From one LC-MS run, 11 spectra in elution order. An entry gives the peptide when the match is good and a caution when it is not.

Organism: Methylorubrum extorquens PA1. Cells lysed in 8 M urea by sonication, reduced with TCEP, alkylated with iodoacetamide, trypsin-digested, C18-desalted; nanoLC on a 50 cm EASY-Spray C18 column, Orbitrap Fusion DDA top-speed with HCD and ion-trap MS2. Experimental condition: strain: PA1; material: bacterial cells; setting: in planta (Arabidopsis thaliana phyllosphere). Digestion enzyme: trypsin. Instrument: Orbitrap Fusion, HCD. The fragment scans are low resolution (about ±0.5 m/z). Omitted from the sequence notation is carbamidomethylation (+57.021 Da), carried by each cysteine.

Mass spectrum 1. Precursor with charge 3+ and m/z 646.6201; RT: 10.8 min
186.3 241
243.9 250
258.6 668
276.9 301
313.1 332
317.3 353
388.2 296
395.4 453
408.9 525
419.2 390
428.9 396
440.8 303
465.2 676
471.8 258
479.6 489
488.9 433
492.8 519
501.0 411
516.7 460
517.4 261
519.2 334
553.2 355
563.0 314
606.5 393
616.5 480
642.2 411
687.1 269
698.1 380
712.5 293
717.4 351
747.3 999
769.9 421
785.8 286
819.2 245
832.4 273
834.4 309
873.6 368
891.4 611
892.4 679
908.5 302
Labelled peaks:
y5+: 419.2
y10+: 834.4
y11+ +G: 891.4
b4+: 317.3
b11++: 488.9
b13++ +AG: 553.2
b11-H2O++: 479.6
y9+ or b9+: 747.3
Possible sequences:
1) SGTANSTGANDAGSGSSPGASGK, highly likely
Precursor neutral mass: 1936.838 Da

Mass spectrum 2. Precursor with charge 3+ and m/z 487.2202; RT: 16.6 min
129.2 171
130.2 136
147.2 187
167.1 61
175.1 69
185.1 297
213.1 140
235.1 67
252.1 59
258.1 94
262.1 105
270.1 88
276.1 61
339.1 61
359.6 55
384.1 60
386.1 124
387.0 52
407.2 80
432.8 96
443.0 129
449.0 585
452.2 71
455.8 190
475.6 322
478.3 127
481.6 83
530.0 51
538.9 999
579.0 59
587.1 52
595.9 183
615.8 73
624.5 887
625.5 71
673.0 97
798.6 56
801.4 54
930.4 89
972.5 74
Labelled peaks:
y1+ +K: 147.2
y2+ +E: 276.1
y3+ +M: 407.2
y4+ +A: 478.3
y9++: 538.9
y9+++: 359.6
y10++ +N: 595.9
y11++ +G: 624.5
y12++ +P: 673.0
y12+++: 449.0
b2+ +DP: 213.1
b3+ +G: 270.1
b4+ +N: 384.1
y1-H2O+: 129.2
y2-H2O+: 258.1
b3-H2O+: 252.1
a2+: 185.1
Possible sequences:
1) DPGNPDRETAMEK, almost certain
Species: Methylorubrum extorquens; Precursor neutral mass: 1458.639 Da

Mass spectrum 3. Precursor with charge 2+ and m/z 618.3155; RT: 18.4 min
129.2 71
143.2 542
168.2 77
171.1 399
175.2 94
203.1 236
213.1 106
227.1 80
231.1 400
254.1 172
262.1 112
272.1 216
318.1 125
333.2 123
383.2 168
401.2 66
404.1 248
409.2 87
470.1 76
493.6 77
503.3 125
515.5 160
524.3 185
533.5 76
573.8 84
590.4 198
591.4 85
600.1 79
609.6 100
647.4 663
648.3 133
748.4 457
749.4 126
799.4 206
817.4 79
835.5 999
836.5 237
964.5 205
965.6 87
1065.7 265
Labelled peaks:
y1+ +R: 175.2
y2+ +S: 262.1
y3+ +A: 333.2
y4+ +A: 404.1
y5+ +V: 503.3
y6+ +S: 590.4
y7+ +G: 647.4
y8+ +T: 748.4
y9+ +S: 835.5
y10+ +E: 964.5
y11+ +T: 1065.7
y11++: 533.5
b2+ +AV: 171.1
b3+ +T: 272.1
b4+ +E: 401.2
y9-H2O+: 817.4
y9-H2O++: 409.2
y11-H2O++: 524.3
y12-H2O++: 573.8
b3-H2O+: 254.1
b4-H2O+: 383.2
a2+: 143.2
prec-H2O++: 609.6
y6+ 13C: 591.4
y7+ 13C: 648.3
y8+ 13C: 749.4
y9+ 13C: 836.5
y10+ 13C: 965.6
Possible sequences:
1) AVTESTGSVAASR, almost certain
Precursor neutral mass: 1234.616 Da

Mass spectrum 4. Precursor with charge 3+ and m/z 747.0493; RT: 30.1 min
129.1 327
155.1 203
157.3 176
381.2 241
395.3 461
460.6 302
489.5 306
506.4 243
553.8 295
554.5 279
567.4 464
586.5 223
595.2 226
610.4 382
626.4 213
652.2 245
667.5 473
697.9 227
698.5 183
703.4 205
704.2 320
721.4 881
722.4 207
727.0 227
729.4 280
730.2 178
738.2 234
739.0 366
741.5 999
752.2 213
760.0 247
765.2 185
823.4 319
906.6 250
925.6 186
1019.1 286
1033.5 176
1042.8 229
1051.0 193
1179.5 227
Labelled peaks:
y7+: 721.4
y9+ +GK: 906.6
y11++ +LN: 567.4
b5+: 595.2
b7++ +GH: 395.3
b8++ +M: 460.6
b9++ +G: 489.5
b10++ +E: 553.8
b11++ +L: 610.4
b12++ +N: 667.5
b14++ +GK: 760.0
b20+++: 698.5
y7-H2O+: 703.4
a1+ or y1-H2O+: 129.1
b6+ or y13-NH3++: 652.2
prec-H2O+++: 741.5
y7+ 13C: 722.4
Possible sequences:
1) RPVIEGHMGELNGKPSTMTGK, highly likely
Precursor neutral mass: 2238.126 Da

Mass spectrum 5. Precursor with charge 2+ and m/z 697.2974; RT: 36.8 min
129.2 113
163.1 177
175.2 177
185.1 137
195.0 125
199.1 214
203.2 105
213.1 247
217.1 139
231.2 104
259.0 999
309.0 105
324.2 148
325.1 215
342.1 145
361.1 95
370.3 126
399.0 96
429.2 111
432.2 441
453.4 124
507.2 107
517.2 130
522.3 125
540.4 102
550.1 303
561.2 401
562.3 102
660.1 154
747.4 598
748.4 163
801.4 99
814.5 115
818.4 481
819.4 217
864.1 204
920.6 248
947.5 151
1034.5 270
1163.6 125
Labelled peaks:
y1+ +R: 175.2
y3+ +AD: 361.1
y4+ +A: 432.2
y5+ +E: 561.2
y6+ +W: 747.4
y7+ +A: 818.4
y8+ +E: 947.5
y9+ +S: 1034.5
y10+ +E: 1163.6
b2+ +ET: 231.2
y7-NH3+: 801.4
b2-H2O+: 213.1
b4-H2O+: 429.2
a2+: 203.2
y5+ 13C: 562.3
y6+ 13C: 748.4
y7+ 13C: 819.4
Possible sequences:
1) ETESEAWEAADR, almost certain
Species: Methylorubrum extorquens; Precursor neutral mass: 1392.580 Da

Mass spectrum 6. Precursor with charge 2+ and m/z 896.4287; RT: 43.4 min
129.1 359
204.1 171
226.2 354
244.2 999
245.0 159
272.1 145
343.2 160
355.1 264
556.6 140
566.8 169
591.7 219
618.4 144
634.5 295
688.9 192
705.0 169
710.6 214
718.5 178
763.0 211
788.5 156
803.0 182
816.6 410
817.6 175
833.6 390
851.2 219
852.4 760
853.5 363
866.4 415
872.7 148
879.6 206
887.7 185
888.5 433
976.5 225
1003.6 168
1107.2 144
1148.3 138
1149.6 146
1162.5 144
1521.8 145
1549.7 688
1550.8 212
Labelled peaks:
y2+ +PK: 244.2
y7+: 976.5
b5+: 618.4
b7+ +VV: 816.6
b9+ +WC: 1162.5
b11++ +QE: 710.6
y1-H2O+: 129.1
y2-H2O+: 226.2
a7+: 788.5
prec-H2O++: 887.7
b7+ 13C: 817.6
Possible sequences:
1) FRNAEVVWCQEEPK, highly likely
Precursor neutral mass: 1790.843 Da

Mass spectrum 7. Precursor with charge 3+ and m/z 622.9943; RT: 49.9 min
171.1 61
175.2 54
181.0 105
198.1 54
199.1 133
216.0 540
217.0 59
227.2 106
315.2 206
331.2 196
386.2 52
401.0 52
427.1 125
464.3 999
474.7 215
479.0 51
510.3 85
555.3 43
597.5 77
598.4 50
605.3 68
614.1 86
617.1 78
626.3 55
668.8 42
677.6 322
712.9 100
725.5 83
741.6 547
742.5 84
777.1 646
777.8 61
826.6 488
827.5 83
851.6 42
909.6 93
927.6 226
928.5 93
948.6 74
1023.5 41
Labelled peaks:
y1+ +R: 175.2
y2+ +R: 331.2
y8+: 927.6
y8++: 464.3
y12++: 677.6
y13++ +A: 712.9
y14++ +G: 741.6
y15++ +A: 777.1
y16++ +V: 826.6
b2+ +SQ: 216.0
b3+ +V: 315.2
b4+ +A: 386.2
y5-H2O+: 626.3
y8-H2O+: 909.6
b2-H2O+: 198.1
b2-NH3+: 199.1
b11-H2O++: 510.3
prec-H2O+++: 617.1
y8+ 13C: 928.5
Possible sequences:
1) SQVAGAPTIDPEGVVDRR, highly likely
Precursor neutral mass: 1865.961 Da

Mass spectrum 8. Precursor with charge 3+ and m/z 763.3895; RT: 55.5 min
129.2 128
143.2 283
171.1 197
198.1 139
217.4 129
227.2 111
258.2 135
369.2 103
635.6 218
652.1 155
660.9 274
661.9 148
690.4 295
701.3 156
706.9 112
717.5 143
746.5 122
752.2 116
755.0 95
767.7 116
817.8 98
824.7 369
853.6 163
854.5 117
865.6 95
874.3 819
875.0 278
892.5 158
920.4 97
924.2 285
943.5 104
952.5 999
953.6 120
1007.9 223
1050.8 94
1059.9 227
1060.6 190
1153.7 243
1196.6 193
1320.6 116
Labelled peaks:
y7+: 853.6
y12+: 1320.6
y12++: 660.9
y13++ +L: 717.5
y15++ +DV: 824.7
y16++ +V: 874.3
y20++: 1059.9
y20+++: 706.9
b2+ +GL: 171.1
b3+ +S: 258.2
b4-NH3+: 369.2
a2+: 143.2
Possible sequences:
1) GLSQGVVDVLGSDHAPHTLEEK, highly likely
Precursor neutral mass: 2287.147 Da

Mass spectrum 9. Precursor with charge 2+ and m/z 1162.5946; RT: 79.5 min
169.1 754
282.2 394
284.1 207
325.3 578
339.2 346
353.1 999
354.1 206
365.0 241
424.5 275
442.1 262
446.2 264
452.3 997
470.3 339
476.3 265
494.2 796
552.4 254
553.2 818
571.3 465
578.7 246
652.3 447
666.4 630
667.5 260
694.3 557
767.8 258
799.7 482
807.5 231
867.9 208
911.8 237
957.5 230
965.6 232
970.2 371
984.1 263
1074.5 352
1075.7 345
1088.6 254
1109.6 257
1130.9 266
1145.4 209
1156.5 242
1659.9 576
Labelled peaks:
y4+: 446.2
y10+: 1074.5
b2+ +AP: 169.1
b4+ +AI: 353.1
b5+ +V: 452.3
b7+ +VD: 666.4
a10+: 965.6
b4+ 13C: 354.1
b7+ 13C: 667.5
Possible sequences:
1) APAIVVDPETGVTPGMVDESALR, highly likely
Precursor neutral mass: 2323.175 Da

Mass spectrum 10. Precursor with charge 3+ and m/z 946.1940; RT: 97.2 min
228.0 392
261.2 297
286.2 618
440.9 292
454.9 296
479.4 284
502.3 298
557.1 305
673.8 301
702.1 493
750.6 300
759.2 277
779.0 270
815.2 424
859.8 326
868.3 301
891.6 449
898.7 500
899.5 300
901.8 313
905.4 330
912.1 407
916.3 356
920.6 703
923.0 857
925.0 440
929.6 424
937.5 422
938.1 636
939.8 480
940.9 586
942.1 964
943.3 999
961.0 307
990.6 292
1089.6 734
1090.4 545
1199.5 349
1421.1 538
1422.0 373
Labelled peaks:
y5+: 502.3
y9+: 898.7
y14+: 1421.1
y22++: 1089.6
b3+ +DGL: 286.2
b9++: 479.4
b18++: 920.6
y9-H2O++: 440.9
y9+ 13C: 899.5
y14+ 13C: 1422.0
Possible sequences:
1) DGLVQFPTVM(+15.99)GGVVPVINVPGIEAGKVK, about even
Precursor neutral mass: 2835.560 Da

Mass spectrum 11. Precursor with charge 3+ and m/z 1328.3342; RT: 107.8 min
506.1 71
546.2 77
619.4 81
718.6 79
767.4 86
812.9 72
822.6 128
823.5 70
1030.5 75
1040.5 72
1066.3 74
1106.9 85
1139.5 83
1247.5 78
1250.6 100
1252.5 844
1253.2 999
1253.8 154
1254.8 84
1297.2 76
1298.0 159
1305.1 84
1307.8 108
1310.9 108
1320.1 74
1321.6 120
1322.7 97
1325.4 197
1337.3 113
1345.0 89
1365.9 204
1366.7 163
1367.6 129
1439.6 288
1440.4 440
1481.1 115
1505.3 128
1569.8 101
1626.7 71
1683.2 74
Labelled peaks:
y16++: 822.6
y24++: 1252.5
y26++ +GI: 1337.3
y27++ +G: 1365.9
y28++ +F: 1439.6
y31++ +DQM: 1626.7
y32++ +L: 1683.2
b6+: 619.4
b10+: 1106.9
b11+ +F: 1253.8
b12+ +G: 1310.9
b14+ +GI: 1481.1
b24++: 1297.2
b11+ 13C: 1254.8
Possible sequences:
1) IGVGEYLDQMFGGIPMSQGEMVRPTALGFTAAELAGLR, highly likely
Precursor neutral mass: 3981.981 Da